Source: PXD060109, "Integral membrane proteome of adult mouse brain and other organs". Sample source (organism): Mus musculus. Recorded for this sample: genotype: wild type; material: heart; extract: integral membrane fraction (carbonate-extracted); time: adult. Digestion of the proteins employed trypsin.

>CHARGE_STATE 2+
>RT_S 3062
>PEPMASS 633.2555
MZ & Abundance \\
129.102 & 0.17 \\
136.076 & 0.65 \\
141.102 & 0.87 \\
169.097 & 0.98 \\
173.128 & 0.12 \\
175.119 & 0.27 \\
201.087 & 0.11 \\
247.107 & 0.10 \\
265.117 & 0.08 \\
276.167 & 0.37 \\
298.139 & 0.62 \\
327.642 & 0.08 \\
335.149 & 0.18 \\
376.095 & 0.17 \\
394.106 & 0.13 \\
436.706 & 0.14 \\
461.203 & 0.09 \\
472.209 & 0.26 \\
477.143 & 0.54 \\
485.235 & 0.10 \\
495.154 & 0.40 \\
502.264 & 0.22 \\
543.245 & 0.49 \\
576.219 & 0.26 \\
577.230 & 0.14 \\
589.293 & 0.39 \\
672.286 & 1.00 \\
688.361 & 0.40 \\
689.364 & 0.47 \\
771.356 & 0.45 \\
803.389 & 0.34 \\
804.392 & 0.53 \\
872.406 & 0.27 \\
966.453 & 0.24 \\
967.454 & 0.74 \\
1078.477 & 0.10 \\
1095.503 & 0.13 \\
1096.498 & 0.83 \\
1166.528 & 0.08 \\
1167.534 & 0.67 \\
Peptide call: C[+39.9949]SYTVEAHC[+57.0215]R [70%]
Observed mass: 1264.496 Da
Fragment assignments: 136.076 (imm(Y)); 175.119 (y(1)); 327.642 (y(5)-H2O++); 335.149 (y(2)); 376.095 (b(3)-H2O); 394.106 (b(3)); 436.706 (y(7)++); 472.209 (y(3)); 477.143 (b(4)-H2O); 495.154 (b(4)); 543.245 (y(4)); 672.286 (y(5)); 771.356 (y(6)); 872.406 (y(7))